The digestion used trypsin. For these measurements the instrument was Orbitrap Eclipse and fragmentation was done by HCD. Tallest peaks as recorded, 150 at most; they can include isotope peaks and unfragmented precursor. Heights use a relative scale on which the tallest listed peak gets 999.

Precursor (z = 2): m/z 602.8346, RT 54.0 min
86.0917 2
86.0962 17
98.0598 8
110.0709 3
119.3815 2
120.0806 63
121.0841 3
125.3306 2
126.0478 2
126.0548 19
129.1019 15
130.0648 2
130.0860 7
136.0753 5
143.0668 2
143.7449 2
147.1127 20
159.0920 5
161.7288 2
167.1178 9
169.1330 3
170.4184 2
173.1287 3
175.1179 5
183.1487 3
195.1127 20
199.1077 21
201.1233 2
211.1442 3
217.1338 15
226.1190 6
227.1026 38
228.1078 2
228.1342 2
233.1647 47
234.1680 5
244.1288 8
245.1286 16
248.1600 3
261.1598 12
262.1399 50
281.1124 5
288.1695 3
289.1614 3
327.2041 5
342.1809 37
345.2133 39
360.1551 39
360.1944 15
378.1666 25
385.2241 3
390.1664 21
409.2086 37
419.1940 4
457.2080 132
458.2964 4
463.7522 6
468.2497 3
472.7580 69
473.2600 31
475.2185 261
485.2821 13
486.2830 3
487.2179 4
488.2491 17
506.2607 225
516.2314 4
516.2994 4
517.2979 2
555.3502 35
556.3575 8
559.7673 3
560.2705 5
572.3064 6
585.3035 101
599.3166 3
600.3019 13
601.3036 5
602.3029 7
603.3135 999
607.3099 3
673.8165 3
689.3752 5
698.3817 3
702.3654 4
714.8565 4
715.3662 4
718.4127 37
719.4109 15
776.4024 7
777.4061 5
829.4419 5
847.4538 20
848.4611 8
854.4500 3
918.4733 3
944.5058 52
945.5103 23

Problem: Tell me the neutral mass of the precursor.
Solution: The value is 1203.655 Da, the product of (m/z − 1.00728) and 2.

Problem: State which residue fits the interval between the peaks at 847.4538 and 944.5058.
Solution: For a gap of 97.0520, the match is proline (P), with residue mass 97.0528.

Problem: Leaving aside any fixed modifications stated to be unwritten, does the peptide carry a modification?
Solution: Modifications to report: none.

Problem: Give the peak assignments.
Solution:
86.0962: imm L/I
120.0806: imm F
121.0841: imm F 13C
129.1019: y1-H2O
130.0860: y1-NH3
136.0753: imm Y
147.1127: y1
233.1647: a2
234.1680: a2 13C
248.1600: y2
261.1598: b2
327.2041: y3-H2O
345.2133: y3
390.1664: int(PEY)
458.2964: y4
463.7522: y8-H2O^2
472.7580: y8^2
473.2600: y8^2 13C
487.2179: int(PEYP)
555.3502: y5
556.3575: y5 13C
600.3019: int(PEYPL)
601.3036: int(PEYPL) 13C
718.4127: y6
719.4109: y6 13C
829.4419: y7-H2O
847.4538: y7
848.4611: y7 13C
944.5058: y8
945.5103: y8 13C

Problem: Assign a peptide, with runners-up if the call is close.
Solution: LFPEYPLPTK - 0.99